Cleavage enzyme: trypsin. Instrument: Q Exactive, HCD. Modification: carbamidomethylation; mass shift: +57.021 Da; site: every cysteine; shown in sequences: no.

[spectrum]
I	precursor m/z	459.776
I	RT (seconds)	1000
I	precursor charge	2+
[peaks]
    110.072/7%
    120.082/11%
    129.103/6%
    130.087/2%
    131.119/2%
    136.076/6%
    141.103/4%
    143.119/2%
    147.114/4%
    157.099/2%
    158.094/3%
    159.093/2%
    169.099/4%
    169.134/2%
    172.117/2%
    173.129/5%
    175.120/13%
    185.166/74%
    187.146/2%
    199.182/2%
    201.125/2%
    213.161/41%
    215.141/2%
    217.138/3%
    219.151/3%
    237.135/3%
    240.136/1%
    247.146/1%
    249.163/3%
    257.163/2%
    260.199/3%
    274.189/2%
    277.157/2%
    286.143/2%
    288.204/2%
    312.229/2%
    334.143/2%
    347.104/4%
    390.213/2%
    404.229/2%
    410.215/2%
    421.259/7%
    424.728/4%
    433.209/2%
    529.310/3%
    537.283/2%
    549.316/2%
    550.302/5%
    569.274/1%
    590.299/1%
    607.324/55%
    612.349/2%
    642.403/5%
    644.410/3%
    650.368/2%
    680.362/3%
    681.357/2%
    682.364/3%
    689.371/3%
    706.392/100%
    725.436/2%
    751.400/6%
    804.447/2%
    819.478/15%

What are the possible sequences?
VLVGEFVR
Conf.: confident, 99%

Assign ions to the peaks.
175.120 = y1+, 274.189 = y2+, 421.259 = y3+, 550.302 = y4+, 607.324 = y5+, 706.392 = y6+, 819.478 = y7+, 213.161 = b2+, 312.229 = b3+, 158.094 = y1-NH3+, 257.163 = y2-NH3+, 404.229 = y3-NH3+, 590.299 = y5-NH3+, 689.371 = y6-NH3+, 185.166 = a2+, 129.103 = internal VG-CO, 157.099 = internal VG, 219.151 = internal FV-CO, 247.146 = internal FV, 286.143 = internal VGE, 334.143 = internal GEF, 433.209 = internal VGEF, 120.082 = imm F
Likely also present: APAMFNIR, 2+, precursor 460.25. Ions: 169.099 = b2+, 240.136 = b3+, 288.204 = y2+, 549.316 = y4+, 680.362 = y5+, 751.400 = y6+